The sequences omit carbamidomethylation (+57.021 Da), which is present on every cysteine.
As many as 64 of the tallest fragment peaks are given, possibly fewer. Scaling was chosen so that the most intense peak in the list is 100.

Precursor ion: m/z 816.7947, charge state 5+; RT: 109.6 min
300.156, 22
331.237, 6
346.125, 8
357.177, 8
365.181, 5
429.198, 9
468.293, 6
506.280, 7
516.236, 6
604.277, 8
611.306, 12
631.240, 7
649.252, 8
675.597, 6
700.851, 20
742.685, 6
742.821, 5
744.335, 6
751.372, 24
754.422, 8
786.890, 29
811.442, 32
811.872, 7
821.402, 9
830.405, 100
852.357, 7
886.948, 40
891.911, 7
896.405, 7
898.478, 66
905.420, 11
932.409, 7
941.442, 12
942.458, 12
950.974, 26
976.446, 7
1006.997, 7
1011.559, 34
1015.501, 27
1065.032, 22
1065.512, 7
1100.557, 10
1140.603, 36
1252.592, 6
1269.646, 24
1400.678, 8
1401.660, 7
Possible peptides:
* GLEESIESINQHTDGQAAAVEQISATMQ[+0.9840]EISGSAQHLAK 0.98
Chemical formula: C169H275N49O66S | Monoisotopic mass: 4078.9389 Da | Cleavages seen: 21 of 38 | Protein: Putative sensory transducer protein YfmS (yfmS, O06477) | Protein positions: 239-277
Interpreted peaks: 331.237 (y_3), 468.293 (y_4), 754.422 (y_7), 811.442 (y_8), 898.478 (y_9), 1011.559 (y_10), 506.280 (y_10++), 1140.603 (y_11), 1269.646 (y_12), 1400.678 (y_13), 700.851 (y_13++), 751.372 (y_14++), 786.890 (y_15++), 830.405 (y_16++), 886.948 (y_17++), 950.974 (y_18++), 1015.501 (y_19++), 1065.032 (y_20++), 1100.557 (y_21++), 300.156 (b_3), 429.198 (b_4), 516.236 (b_5), 905.420 (b_17++), 976.446 (b_19++), 821.402 (y_16-H2O++), 942.458 (y_18-NH3++), 1006.997 (y_19-NH3++), 611.306 (b_6-H2O), 896.405 (b_17-H2O++), 346.125 (int EES), 357.177 (int VEQ)

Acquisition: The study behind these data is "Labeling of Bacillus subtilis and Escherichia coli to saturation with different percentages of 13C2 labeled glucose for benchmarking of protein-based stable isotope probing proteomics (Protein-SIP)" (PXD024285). Species in the dataset: Escherichia coli and Bacillus subtilis subsp. subtilis 6051-HGW. Proteolysis was carried out with trypsin. Acquisition details: instrument Q Exactive Plus, fragmentation HCD.